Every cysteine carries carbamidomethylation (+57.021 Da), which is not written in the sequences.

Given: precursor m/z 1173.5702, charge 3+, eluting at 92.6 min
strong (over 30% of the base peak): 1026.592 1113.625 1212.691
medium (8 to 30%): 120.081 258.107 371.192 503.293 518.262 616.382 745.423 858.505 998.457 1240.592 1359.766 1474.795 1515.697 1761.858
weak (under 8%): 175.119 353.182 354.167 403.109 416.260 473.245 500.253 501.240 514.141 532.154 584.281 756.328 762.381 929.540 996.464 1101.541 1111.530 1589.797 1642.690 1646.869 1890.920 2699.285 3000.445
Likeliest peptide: QELFPFGPGQGDLELEDGDDFVSPALELSGALR
Conf.: 0.99
Molecular formula: C157H236N38O54 | Calculated mass: 3517.6889 Da | Cleavages seen: 21 of 32 | From protein: Nidogen-1 (NID1, P14543) | Position in protein: 32-64 | Taxon: Homo sapiens | Observed mass: 3517.689 Da
Identified fragments: 120.081 -> imm(F), 175.119 -> y1, 258.107 -> b2, 353.182 -> b3-H2O, 354.167 -> b3-NH3, 371.192 -> b3, 403.109 -> internal DGDD, 416.260 -> y4, 500.253 -> b4-H2O, 501.240 -> b4-NH3, 503.293 -> y5, 518.262 -> b4, 584.281 -> internal PFGPGQ, 616.382 -> y6, 745.423 -> y7, 762.381 -> b6, 858.505 -> y8, 929.540 -> y9, 1026.592 -> y10, 1101.541 -> b10, 1113.625 -> y11, 1212.691 -> y12, 1359.766 -> y13, 1474.795 -> y14, 1515.697 -> b14, 1589.797 -> y15, 1761.858 -> y17, 1890.920 -> y18

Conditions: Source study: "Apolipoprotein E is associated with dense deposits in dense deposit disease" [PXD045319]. The sample comes from Homo sapiens. Proteolysis: trypsin.